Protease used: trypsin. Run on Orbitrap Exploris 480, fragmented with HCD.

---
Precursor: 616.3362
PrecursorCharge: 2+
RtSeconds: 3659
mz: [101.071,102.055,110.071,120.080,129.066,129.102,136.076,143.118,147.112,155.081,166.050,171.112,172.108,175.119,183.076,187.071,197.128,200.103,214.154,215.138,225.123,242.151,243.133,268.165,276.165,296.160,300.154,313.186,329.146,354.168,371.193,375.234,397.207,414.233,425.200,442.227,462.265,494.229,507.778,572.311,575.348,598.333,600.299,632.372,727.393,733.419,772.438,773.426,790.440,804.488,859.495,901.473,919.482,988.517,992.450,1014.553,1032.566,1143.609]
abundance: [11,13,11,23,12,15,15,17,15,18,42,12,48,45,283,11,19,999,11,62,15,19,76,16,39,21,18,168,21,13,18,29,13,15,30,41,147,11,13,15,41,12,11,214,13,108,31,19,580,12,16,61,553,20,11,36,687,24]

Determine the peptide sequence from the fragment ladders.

With a charge of 2+, the precursor at m/z 616.3362 amounts to 1230.658 Da as a neutral molecule.

The y-ion series, read from the C-terminus, with a start of 19.018 (water plus a proton):
y1 175.119: +156.101 = R
y2 276.165: +101.046 = T
y3 375.234: +99.069 = V
y4 462.265: +87.031 = S
y5 575.348: +113.083 = L/I
y6 632.372: +57.024 = G
y7 733.419: +101.047 = T
y8 790.440: +57.021 = G
y9 919.482: +129.042 = E
y10 1032.566: +113.084 = L/I
End of the y ladder to MH+: 199.10 = a gap consistent with A + Q

b ladder from the N-terminus, baseline proton = 1.007:
b2 200.103: +199.096 = a gap consistent with A + Q
b3 313.186: +113.083 = L/I
b4 442.227: +129.041 = E
b6 600.299: +158.072 = a gap consistent with A + S, or G + T

The steps fix {199.096}LEGTGLSVTR, where a mass stands for residues that they leave open. Any L could be I.

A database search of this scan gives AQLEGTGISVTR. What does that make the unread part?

AQ weighs 199.096, for the gap of 199.096.
Total: 1230.657 Da calculated, 1230.658 Da from the precursor.

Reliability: almost certain
Ion assignments: 200.103 -> b2 | 1032.566 -> y10 | 790.440 -> y8 | 919.482 -> y9 | 183.076 -> b2-NH3 | 632.372 -> y6 | 313.186 -> b3 | 462.265 -> y4 | 733.419 -> y7 | 243.133 -> internal LE | 215.138 -> internal LE-CO | 901.473 -> y9-H2O | 172.108 -> a2 | 175.119 -> y1 | 442.227 -> b4 | 575.348 -> y5 | 276.165 -> y2 | 1014.553 -> y10-H2O | 425.200 -> b4-NH3 | 375.234 -> y3 | 1143.609 -> y11-NH3 | 296.160 -> b3-NH3 | 242.151 -> internal QL | 371.193 -> internal QLE | 300.154 -> internal LEG | 143.118 -> internal GI-CO | 225.123 -> internal LE-H2O | 414.233 -> a4 | 507.778 -> y10-H2O++ | 102.055 -> immonium E | 171.112 -> internal GI | 101.071 -> immonium Q | 600.299 -> b6 | 187.071 -> internal EG | 214.154 -> internal QL-CO